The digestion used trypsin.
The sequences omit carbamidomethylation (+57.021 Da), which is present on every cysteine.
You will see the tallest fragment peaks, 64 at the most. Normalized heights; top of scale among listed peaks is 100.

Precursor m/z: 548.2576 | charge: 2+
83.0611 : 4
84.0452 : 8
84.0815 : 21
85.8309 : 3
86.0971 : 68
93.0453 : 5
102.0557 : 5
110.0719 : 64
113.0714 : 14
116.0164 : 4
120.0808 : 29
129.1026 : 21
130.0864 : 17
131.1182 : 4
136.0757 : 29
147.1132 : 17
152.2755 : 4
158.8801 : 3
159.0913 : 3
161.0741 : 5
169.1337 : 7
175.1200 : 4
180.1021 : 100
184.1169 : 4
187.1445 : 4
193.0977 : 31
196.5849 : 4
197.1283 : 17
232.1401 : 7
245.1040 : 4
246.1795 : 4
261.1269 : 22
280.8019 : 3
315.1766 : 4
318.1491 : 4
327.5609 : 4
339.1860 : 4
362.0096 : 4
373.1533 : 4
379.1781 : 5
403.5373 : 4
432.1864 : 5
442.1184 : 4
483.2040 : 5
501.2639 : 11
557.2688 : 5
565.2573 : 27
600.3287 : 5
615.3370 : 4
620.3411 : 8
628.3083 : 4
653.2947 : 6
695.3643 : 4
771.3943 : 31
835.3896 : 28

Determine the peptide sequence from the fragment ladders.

The precursor at m/z 548.2576, charge 2+, has a neutral mass of 1094.501 Da.

y series, read from the C-terminus, starting from water plus a proton (19.018):
y1 175.1200: +156.1022 = R
y2 232.1401: +57.0201 = G
y3 379.1781: +147.0380 = M(+15.99)
y4 565.2573: +186.0792 = W
y 835.3896: +270.1323 = a gap that could be N + R
Spacing between the final y ion and MH+: 260.12 = a gap that could be L/I + M(+15.99), or P + Y

b ions: N-terminus first, starting mass one proton (1.007):
b2 261.1269: +260.1196 = a gap that could be L/I + M(+15.99), or P + Y
b3 318.1491: +57.0222 = G
b4 432.1864: +114.0373 = N

The complement of y 565.2573 lies 99.07 from b 432.1864: V

So far the sequence reads {260.1196}GNVWM[Oxidation]GR, with masses in place of the unread parts.

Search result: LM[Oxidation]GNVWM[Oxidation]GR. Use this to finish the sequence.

260.1196 = LM[Oxidation] (calculated 260.119)
Whole peptide: calculated 1094.500 Da, measured 1094.501.

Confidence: 99%
Assigned peaks: Imm-L/I (86.0971), y7-CH4SO (771.3943), y7 (835.3896), y4 (565.2573), b2 (261.1269), b2-CH4SO (197.1283), y2 (232.1401), y3 (379.1781), y8-NH3²⁺ (483.2040), b4 (432.1864), y5-CH4SO (600.3287), b3 (318.1491), y3-CH4SO (315.1766), y1 (175.1200), Imm-W (159.0913)